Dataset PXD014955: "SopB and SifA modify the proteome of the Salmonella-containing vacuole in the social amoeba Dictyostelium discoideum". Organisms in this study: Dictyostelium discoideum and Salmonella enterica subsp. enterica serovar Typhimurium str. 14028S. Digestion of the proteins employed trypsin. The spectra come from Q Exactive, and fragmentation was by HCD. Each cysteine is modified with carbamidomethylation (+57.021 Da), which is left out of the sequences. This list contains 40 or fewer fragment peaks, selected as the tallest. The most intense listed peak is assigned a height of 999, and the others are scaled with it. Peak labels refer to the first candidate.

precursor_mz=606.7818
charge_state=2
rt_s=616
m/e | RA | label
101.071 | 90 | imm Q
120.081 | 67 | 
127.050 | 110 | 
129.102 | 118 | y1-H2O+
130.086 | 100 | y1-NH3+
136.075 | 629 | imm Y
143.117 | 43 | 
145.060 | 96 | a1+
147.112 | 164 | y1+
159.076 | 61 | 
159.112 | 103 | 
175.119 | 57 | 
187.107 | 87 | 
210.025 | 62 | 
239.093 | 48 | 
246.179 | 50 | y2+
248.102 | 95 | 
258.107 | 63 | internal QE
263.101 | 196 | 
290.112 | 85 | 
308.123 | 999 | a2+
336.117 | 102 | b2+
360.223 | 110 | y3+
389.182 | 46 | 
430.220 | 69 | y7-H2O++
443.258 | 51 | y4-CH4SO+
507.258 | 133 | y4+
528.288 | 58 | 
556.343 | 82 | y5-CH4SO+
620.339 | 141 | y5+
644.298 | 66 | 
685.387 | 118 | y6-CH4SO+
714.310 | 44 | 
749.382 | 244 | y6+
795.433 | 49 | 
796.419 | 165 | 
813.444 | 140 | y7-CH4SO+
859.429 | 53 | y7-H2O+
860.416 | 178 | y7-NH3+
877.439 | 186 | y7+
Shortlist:
#1 [+43.0058]-EYQELM[+15.9949]NVK | strong, 85%
#2 something else | very weak, 15%
Modified residues: carbamylation on the N-terminus and oxidation on M6 | Monoisotopic mass: 1211.5492 Da | Share of listed intensity explained: 73% | Backbone bonds with an ion: 7 of 8 | Order not shown by the fragments: E1-Y2